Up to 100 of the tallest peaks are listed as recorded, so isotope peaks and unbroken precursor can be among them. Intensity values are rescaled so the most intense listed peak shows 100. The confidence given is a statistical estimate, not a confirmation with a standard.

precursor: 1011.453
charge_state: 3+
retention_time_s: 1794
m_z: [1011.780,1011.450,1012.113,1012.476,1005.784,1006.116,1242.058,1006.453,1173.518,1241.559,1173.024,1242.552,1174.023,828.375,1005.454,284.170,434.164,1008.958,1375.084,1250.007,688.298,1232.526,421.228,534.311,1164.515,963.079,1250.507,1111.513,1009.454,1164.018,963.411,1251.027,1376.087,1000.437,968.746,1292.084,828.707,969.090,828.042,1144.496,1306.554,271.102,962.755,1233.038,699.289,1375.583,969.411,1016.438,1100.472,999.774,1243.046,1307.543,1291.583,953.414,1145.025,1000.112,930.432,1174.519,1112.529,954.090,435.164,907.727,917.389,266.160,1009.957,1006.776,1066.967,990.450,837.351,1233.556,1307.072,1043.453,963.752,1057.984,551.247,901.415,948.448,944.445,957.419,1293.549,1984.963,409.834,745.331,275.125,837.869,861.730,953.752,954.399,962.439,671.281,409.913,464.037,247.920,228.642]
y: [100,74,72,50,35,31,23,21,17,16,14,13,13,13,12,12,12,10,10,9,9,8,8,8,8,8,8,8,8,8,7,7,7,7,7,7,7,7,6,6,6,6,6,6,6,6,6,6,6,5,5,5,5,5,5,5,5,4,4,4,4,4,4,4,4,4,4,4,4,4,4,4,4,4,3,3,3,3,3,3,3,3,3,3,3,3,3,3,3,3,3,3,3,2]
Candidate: NSSYVHGGVDASGKPQEAVYGQNDIHHK and a calcium ion in place of two protons (+37.947 Da), position not fixed by the fragments
Posterior probability: 0.40
Next best: anything else - 0.60
Observed mass: 3031.337 Da
Identified fragments: 266.160 = y2-H2O, 271.102 = b3-H2O, 275.125 = HH internal, 284.170 = y2, 421.228 = y3, 434.164 = b4-H2O, 435.164 = b4-H2O iso1, 534.311 = y4, 551.247 = b5, 671.281 = b6-NH3, 688.298 = b6, 745.331 = b7, 828.375 = y14-H2O++, 837.351 = y14++, 901.415 = b9, 930.432 = y8-H2O, 948.448 = y8, 1005.454 = precursor-H2O+++, 1005.784 = precursor-NH3+++, 1006.116 = precursor-NH3+++ iso1, 1006.453 = precursor-NH3+++ iso2, 1008.958 = y18++, 1009.454 = y18++ iso1, 1009.957 = y18++ iso2, 1011.450 = precursor+++, 1011.780 = precursor+++ iso1, 1012.113 = precursor+++ iso2, 1016.438 = b10, 1057.984 = y19-NH3++, 1111.513 = y9, 1144.496 = y21++, 1164.018 = y22-H2O++, 1164.515 = y22-H2O++ iso1, 1173.024 = y22++, 1173.518 = y22++ iso1, 1174.023 = y22++ iso2, 1174.519 = y22++ iso3, 1232.526 = y23-H2O++, 1233.038 = y23-H2O++ iso1, 1241.559 = y23++, 1242.058 = y23++ iso1, 1242.552 = y23++ iso2, 1243.046 = y23++ iso3, 1250.007 = b24++, 1250.507 = b24++ iso1, 1306.554 = b25++, 1375.084 = b26++, 1375.583 = b26++ iso1, 1376.087 = b26++ iso2

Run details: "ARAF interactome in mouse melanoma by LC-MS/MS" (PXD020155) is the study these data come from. Derived from Mus musculus. Conditions of this sample: strain: NRAS-mutated mouse melanoma cells; material: cultured melanoma cells; medium: HAM F-12 with 10% fetal bovine serum; extract: anti-ARAF immunoprecipitation, on-bead tryptic digest. Cleaved with trypsin. Spectra were acquired by HCD fragmentation; the instrument was Q Exactive HF-X.